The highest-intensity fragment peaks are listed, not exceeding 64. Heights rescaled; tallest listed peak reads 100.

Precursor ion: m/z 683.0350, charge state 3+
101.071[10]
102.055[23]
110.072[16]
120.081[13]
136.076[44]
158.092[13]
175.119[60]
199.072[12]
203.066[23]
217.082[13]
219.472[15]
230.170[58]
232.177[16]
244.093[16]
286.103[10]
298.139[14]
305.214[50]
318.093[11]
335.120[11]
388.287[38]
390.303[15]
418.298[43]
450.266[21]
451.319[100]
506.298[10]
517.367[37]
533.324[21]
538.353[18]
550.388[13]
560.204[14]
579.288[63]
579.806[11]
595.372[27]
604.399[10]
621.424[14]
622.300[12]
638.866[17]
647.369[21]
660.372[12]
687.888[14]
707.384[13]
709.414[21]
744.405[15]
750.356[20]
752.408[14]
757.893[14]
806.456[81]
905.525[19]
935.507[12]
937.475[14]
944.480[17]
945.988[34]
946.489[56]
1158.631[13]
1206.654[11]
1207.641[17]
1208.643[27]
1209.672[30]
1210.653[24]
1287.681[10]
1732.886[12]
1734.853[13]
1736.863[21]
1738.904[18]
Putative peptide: (tmtpro)-LVSSDVTDSENGSK(tmtpro) picked at isotope +1
Confidence: very likely
Other contenders: (tmtpro)-IDNLEGSDEYK(tmtpro)R, long shot
Another sequence also explains some of the peaks.
Mods: a TMTpro tag on the N-terminus and a TMTpro tag on K14
Theoretical neutral mass: 2045.0774 Da
Explained intensity: 30%
Order not fixed by the main ion series: S4-D5, T7-E10
What each peak is for the leading candidate:
mz,ion
451.319,y1 +K(tmtpro)
538.353,y2 +S
595.372,y3 +G
709.414,y4 +N
418.298,b1 +(tmtpro)-L
517.367,b2 +V
604.399,b3 +S
806.456,b5 +SD
905.525,b6 +V
390.303,a1
102.055,imm. E
305.214,whole tag

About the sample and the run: Material from Arabidopsis thaliana was analysed. The sample: material: seedlings; medium: MS solid medium. The digest was prepared with trypsin. Mass spectrometer: Q Exactive HF. Fragmentation method: HCD.